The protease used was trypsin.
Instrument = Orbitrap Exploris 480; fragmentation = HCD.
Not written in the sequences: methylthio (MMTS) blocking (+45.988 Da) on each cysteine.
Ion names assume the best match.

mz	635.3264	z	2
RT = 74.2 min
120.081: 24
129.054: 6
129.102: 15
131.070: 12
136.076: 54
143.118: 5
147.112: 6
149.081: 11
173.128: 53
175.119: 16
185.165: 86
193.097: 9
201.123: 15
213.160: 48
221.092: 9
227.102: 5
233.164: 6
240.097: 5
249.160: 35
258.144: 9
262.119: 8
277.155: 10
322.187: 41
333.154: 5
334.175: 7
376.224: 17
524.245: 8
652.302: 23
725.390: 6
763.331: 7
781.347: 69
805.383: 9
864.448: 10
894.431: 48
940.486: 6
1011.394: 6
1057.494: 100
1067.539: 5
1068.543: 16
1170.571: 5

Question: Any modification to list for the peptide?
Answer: Negative.

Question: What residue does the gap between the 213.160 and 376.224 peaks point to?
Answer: That is a gap of 163.064, so it matches tyrosine (Y) (residue mass 163.063).

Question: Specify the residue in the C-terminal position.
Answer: Arginine, R.

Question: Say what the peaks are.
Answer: y(1) = 175.119, y(2) = 322.187, y(4) = 524.245, y(5) = 652.302, y(6) = 781.347, y(7) = 894.431, y(8) = 1057.494, y(9) = 1170.571, b(2) = 213.160, b(3) = 376.224, y(6)-18 = 763.331, a(2) = 185.165, internal IY-28 = 249.160, internal IY = 277.155, imm. F = 120.081, imm. Y = 136.076

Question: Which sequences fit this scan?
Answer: VIYIEQSDFR
How sure: confident

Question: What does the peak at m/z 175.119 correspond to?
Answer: m/z 175.119 corresponds to y(1), i.e. the last residue (R), charge 1+.

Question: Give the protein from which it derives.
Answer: glutamine--tRNA ligase (AXG93_1615s1570, A0A176VVR5), residues 642 to 651 (shared; other genes: 1).

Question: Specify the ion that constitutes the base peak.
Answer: The annotation at m/z 1057.494 is y(8), which stands for the last 8 residues (YIEQSDFR), charge 1+.

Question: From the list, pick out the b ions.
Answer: b2 and b3.